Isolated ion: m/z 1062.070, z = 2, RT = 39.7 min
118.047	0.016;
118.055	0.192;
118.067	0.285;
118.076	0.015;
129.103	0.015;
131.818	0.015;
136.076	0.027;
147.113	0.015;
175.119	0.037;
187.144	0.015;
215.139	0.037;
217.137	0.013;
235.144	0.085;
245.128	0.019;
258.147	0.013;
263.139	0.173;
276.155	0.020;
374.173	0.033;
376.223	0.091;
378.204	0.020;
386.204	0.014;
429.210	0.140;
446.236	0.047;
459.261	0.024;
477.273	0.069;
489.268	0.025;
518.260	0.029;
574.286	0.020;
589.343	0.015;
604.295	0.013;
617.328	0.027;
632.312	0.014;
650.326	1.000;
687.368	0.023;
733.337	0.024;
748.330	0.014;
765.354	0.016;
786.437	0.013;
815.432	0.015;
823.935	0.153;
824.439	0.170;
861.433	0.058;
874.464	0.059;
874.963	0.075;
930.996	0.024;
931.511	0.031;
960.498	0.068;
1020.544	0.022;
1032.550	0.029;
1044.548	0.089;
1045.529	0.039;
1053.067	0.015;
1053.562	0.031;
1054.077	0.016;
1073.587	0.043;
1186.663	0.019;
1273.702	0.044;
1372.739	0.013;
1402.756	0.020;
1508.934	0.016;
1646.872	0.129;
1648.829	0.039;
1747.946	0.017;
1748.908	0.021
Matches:
#1 VYLTPFESLIVKEDNVEK [very strong, 99%]
Mods: none
Formula: C98H155N21O31
Bonds covered: 15 of 17
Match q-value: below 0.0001
Protein match: OmpA/MotB domain protein (Celly_3258, F0RF59)
Protein positions: 504-521
Stretches of unproven order: V1-Y2, P5-F6
Peak annotations: {"y1+": 147.11, "y2+": 276.16, "y4+": 489.27, "y5+": 604.30, "y6+": 733.34, "y7+": 861.43, "y8+": 960.50, "y9+": 1073.59, "y10+": 1186.66, "y11+": 1273.70, "y12+": 1402.76, "y14+": 1646.87, "y14++": 823.94, "y15++": 874.46, "y16++": 931.00, "b2+": 263.14, "b3+": 376.22, "b4+": 477.27, "b15+": 1748.91, "b15++": 874.96, "y1-H2O+": 129.10, "y2-H2O+": 258.15, "y14-NH3++": 815.43, "b2-H2O+": 245.13, "b4-H2O+": 459.26, "b9-H2O+": 1032.55, "a2+": 235.14, "p-H2O++": 1053.07, "p-NH3++": 1053.56, "PFE internal": 374.17, "YLT internal": 378.20, "PFESL internal": 574.29, "PFESLI internal": 687.37, "imm Y": 136.08, "y14++ iso1": 824.44}

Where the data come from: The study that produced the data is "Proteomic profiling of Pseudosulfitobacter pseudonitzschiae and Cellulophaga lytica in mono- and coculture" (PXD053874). The study's record names Cellulophaga lytica and Pseudosulfitobacter pseudonitzschiae. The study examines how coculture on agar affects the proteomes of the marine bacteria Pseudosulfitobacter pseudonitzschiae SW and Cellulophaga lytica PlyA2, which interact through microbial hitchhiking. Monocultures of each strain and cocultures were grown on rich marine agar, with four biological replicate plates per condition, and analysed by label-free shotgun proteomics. Experimental condition: material: cells from agar colonies; medium: RMAR agar (1.2% agar). Proteins were proteolysed with trypsin. Instrument = Orbitrap Exploris 480; fragmentation = HCD.